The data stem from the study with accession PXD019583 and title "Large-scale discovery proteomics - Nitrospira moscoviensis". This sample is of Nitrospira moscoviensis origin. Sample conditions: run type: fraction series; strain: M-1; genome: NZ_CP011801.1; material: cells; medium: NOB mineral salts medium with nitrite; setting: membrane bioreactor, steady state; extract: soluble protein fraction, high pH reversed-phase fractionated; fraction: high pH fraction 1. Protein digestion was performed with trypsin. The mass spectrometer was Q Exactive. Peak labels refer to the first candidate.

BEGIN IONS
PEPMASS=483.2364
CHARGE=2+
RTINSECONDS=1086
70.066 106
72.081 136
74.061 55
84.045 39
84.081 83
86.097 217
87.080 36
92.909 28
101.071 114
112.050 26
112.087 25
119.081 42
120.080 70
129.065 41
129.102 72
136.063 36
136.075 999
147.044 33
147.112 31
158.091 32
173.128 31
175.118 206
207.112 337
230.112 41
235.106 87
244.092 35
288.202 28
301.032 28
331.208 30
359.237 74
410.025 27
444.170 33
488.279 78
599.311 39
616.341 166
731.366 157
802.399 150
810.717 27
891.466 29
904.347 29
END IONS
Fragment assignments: immonium E-H2O (84.045); immonium L/I (86.097); immonium Q (101.071); immonium R-NH3 (112.087); immonium Y (136.075); y1-NH3 (158.091); y1 (175.118); a2 (207.112); b2 (235.106); internal DQ (244.092); y2 (288.202); y3 (359.237); internal ADQE (444.170); y4 (488.279); y5-NH3 (599.311); y5 (616.341); y6 (731.366); y7 (802.399)
Peptide call: YADQEAIR
Confidence: secure
Also possible: none
PTMs: none | Calculated mass: 964.4614 Da | Precursor mass error: -3.3 ppm | Share of listed intensity explained: 73% | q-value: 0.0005 | Taxon: Nitrospira moscoviensis | Measured neutral mass: 964.458 Da | Stretches of unproven order: none